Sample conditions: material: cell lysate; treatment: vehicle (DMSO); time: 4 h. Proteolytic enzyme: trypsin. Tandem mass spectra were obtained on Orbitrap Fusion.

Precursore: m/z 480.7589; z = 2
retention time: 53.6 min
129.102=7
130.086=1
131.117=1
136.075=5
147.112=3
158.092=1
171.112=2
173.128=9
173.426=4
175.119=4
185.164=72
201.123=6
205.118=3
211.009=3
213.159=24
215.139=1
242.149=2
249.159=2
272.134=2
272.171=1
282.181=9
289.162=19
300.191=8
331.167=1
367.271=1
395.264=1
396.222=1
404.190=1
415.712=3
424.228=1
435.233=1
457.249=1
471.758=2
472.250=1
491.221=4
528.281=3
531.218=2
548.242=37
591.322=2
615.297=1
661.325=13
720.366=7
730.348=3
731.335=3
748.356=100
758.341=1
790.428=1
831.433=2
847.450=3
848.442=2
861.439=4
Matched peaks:
y1: 175.12
y2: 289.16
y3: 404.19
y4: 491.22
y5: 548.24
y6: 661.33
y6^2: 331.17
y7: 748.36
y8: 861.44
b2: 213.16
b3: 300.19
y1-17: 158.09
y2-17: 272.13
y5-17: 531.22
y7-18: 730.35
y7-17: 731.34
b3-18: 282.18
b4-18: 395.26
a2: 185.16
prec-18^2: 471.76
prec-17^2: 472.25
int. LG: 171.11
int. IS-28: 173.13
int. IS: 201.12
Likeliest peptide: VISLGSDNR
How sure: very strong
Chemical formula: C39H69N13O15
Precursor error: -0.4 ppm
Share of listed intensity explained: 84%
Cleavages seen: 8 of 8
Order not shown by the fragments: none